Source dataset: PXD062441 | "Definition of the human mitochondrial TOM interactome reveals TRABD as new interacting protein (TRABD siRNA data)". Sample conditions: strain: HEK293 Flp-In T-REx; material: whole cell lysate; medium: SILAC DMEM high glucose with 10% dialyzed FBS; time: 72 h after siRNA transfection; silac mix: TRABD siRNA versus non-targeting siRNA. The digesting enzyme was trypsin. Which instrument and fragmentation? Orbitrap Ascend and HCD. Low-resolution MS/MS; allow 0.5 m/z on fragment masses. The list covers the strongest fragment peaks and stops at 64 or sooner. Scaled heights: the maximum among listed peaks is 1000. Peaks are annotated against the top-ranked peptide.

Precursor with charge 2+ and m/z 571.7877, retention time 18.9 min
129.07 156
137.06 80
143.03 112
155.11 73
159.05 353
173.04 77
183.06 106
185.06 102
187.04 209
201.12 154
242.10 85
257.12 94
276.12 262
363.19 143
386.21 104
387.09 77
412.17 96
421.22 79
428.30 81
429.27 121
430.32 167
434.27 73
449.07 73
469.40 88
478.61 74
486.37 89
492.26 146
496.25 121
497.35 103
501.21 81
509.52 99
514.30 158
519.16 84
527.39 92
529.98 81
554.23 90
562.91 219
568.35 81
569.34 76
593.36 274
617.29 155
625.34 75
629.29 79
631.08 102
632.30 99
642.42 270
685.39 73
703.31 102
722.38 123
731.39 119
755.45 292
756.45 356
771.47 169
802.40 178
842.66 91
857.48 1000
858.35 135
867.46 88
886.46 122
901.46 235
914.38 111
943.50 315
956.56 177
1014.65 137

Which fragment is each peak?
155.11 -> y1+, 242.10 -> y2+, 386.21 -> y4+, 514.30 -> y5+, 642.42 -> y6+, 755.45 -> y7+, 886.46 -> y8+, 143.03 -> b2+, 257.12 -> b3+, 501.21 -> b5+, 629.29 -> b6+, 901.46 -> b9+, 137.06 -> y1-H2O+, 496.25 -> y5-H2O+, 625.34 -> y6-NH3+, 562.91 -> precursor-H2O++

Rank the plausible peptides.
AANMLQQSGSK(+8)
Probability: 99%

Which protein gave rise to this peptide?
ATP-dependent DNA helicase Q1 (RECQL, P46063), residues 627 to 637.